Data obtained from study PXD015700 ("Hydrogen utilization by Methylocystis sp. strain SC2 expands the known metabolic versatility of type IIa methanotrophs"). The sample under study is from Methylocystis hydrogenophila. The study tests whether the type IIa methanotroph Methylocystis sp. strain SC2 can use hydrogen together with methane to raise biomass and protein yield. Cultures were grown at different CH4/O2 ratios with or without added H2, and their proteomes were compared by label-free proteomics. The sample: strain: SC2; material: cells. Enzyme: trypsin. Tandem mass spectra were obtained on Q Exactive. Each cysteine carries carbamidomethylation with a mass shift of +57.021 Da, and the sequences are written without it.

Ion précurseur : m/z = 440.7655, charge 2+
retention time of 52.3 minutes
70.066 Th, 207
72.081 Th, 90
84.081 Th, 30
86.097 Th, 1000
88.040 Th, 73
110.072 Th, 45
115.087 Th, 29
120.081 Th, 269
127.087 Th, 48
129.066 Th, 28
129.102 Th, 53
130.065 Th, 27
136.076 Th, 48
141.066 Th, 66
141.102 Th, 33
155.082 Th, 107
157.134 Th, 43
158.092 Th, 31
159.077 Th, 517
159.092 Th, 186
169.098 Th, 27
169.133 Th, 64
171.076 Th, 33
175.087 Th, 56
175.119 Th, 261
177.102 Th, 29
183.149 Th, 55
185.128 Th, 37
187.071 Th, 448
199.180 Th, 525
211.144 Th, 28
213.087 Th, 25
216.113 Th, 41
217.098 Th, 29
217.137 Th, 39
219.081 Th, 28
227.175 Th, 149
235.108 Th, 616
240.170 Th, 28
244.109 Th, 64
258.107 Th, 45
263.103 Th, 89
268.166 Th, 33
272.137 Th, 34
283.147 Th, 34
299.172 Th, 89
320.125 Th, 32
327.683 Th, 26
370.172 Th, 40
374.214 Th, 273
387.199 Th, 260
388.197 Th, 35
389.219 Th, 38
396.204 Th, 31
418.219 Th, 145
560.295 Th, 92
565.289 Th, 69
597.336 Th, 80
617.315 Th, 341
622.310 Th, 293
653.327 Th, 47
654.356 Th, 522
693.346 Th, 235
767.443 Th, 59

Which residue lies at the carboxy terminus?
R, that is, arginine.

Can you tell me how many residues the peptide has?
8 residues in total.

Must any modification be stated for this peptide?
No, none.

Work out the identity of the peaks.
| m/z | ion |
|---|---|
| 70.066 | immonium P |
| 86.097 | immonium L/I |
| 88.040 | immonium D |
| 158.092 | y1-NH3 |
| 175.119 | y1 |
| 199.180 | a2 |
| 227.175 | b2 |
| 268.166 | internal-LGP |
| 272.137 | y2-H2O |
| 299.172 | y5++ |
| 327.683 | y6++ |
| 370.172 | y3-NH3 |
| 387.199 | y3 |
| 597.336 | y5 |
| 654.356 | y6 |
| 767.443 | y7 |

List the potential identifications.
LLGPIPDR (very high)

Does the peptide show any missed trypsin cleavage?
Count: 0.